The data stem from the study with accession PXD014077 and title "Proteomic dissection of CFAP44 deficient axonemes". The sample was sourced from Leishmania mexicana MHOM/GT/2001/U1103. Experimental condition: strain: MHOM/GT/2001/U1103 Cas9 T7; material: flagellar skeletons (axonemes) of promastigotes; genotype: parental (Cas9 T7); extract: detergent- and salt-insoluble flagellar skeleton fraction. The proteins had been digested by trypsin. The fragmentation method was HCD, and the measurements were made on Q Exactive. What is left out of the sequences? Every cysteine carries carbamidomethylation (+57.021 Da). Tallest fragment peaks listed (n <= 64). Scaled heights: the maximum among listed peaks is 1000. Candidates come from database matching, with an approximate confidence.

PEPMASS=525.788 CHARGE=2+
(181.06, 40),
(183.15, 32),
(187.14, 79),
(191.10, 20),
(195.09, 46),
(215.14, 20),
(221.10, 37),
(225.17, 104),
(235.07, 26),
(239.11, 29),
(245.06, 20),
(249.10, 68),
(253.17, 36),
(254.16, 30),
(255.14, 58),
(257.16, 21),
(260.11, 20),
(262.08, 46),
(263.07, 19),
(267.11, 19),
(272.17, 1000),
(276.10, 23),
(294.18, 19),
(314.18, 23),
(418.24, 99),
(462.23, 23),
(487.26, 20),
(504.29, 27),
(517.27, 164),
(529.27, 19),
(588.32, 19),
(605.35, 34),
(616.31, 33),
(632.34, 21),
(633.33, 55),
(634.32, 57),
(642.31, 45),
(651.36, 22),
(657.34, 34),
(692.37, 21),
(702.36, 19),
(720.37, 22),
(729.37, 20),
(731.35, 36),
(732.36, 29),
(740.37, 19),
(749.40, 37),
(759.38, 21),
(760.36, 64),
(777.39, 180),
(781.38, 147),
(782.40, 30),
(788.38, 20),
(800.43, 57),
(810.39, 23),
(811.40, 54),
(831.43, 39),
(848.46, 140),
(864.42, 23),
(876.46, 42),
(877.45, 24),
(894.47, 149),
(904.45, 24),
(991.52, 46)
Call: RLFSESGVR (99%)
Mods: none | Monoisotopic mass: 1049.5618 Da | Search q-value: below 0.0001 | From protein: Alpha N-terminal protein methyltransferase 1 (LMXM_29_0810, E9B0L0) | Species: Leishmania mexicana | Neutral mass: 1049.561 Da | Stretches of unproven order: none
What each peak is: 253.17 b2-17, 257.16 y2-17, 314.18 y3-17, 418.24 y4, 487.26 b4-17, 504.29 b4, 517.27 precursor-17(2+), 529.27 y5-18, 616.31 b5-17, 633.33 b5, 634.32 y6, 692.37 a6, 702.36 b6-18, 720.37 b6, 759.38 b7-18, 760.36 b7-17, 777.39 b7, 781.38 y7, 848.46 a8, 876.46 b8, 894.47 y8